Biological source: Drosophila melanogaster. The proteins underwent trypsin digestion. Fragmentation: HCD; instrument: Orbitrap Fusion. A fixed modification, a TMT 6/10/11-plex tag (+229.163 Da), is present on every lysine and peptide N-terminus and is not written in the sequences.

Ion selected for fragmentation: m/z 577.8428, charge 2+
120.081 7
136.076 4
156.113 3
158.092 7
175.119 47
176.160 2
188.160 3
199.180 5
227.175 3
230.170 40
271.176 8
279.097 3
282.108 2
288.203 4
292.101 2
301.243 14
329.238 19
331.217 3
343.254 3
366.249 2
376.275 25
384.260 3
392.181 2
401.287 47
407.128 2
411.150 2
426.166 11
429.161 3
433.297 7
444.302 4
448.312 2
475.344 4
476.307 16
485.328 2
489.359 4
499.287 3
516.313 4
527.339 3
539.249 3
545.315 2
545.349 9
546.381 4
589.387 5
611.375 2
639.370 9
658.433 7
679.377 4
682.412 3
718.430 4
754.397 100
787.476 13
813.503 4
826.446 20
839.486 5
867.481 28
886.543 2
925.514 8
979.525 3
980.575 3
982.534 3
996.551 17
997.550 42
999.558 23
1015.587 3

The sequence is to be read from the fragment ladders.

The precursor's neutral mass is 1153.671 Da, given m/z 577.8428 and charge 2+.

Here is the y series, read from the C-terminus and starting from water plus a proton (19.018):
y1 175.119: +156.101 = R
y2 288.203: +113.084 = L/I
y3 401.287: +113.084 = L/I
y4 516.313: +115.026 = D
y5 679.377: +163.064 = Y
y6 826.446: +147.069 = F
Last y ion to whole peptide (MH+): 328.23 = V with the terminal +229.16

b series, N-terminal end first, starting from the mass of a proton (1.007):
b1 329.238: +328.231 = V with the terminal +229.16
b2 476.307: +147.069 = F
b3 639.370: +163.063 = Y
b4 754.397: +115.027 = D
b5 867.481: +113.084 = L/I
What is left from the last b ion to MH+ less water: 269.19 = perhaps L/I + R (order unknown)

The peptide assignment is VFYDLIR, for which the calculated mass is 1153.670 Da. The mass differences alone cannot distinguish L from I.

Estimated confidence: very high, 99%
Fragment matches: b4 754.397, y3 401.287, y1 175.119, cleaved tag 230.170, b5 867.481, y6 826.446, b1 329.238, b2 476.307, a1 301.243, internal FYD 426.166, b3 639.370, y2-NH3 271.176, imm(F) 120.081, y1-NH3 158.092, internal LI-CO 199.180, a5 839.486, imm(Y) 136.076, y2 288.203, y5 679.377, y4 516.313, internal LI 227.175, y3-NH3 384.260, y4-NH3 499.287, internal FYDL 539.249, internal YD 279.097, a3 611.375, internal YDL 392.181, a2 448.312